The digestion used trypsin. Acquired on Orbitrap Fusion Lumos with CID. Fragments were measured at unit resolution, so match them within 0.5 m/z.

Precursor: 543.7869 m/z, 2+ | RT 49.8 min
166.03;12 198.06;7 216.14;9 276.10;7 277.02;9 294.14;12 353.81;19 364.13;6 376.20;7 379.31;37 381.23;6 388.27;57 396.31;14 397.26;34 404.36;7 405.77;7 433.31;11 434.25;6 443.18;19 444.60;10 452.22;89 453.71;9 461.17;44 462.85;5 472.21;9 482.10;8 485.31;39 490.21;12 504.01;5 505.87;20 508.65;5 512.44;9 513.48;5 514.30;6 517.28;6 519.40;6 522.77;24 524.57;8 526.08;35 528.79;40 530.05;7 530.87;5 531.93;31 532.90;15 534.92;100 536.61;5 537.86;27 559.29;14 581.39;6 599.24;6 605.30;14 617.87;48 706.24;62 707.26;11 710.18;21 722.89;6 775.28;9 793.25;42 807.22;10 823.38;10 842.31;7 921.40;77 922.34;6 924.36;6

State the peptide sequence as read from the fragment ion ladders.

For the precursor at m/z 543.7869 in charge state 2+, the neutral mass is 1085.559 Da.

y ions: C-terminus first, starting mass water plus a proton (19.018):
y1 166.03: +147.01 = F
y2 294.14: +128.11 = Q
y3 381.23: +87.09 = S
y4 482.10: +100.87 = T
y6 710.18: +228.08 = possibly D + L/I, or E + V, or M + P, or N + N (order not shown)
Last y ion to whole peptide (MH+): 376.39 = F with the terminal +229.16

b-ion ladder, read starting at the N-terminus, from a single proton (1.007):
b2 490.21: +489.20 = possibly E + M, or F + L/I, or L/I + M(+15.99), or P + Y, after taking off the terminal +229.16 (order not shown)
b3 605.30: +115.09 = D
b4 706.24: +100.94 = T
b5 793.25: +87.01 = S
b6 921.40: +128.15 = Q
Subtract the last b ion from the whole peptide (MH+, less water): 147.16 = F

Given the precursor mass, the b ion at 490.21 and the y ion at 710.18 break bonds that are 112.82 apart: L/I

Record: peptide [TMT6plex]-FIDTSQF, matched; mass 1085.560 Da, calculated. These steps cannot tell L from I.

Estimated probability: 99%
Ion assignments: 166.03 = y1, 294.14 = y2, 381.23 = y3, 482.10 = y4, 710.18 = y6, 490.21 = b2, 605.30 = b3, 706.24 = b4, 793.25 = b5, 921.40 = b6, 276.10 = y2-H2O, 277.02 = y2-NH3, 364.13 = y3-NH3, 472.21 = b2-H2O, 775.28 = b5-H2O, 534.92 = precursor-H2O++, 707.26 = b4 iso1, 922.34 = b6 iso1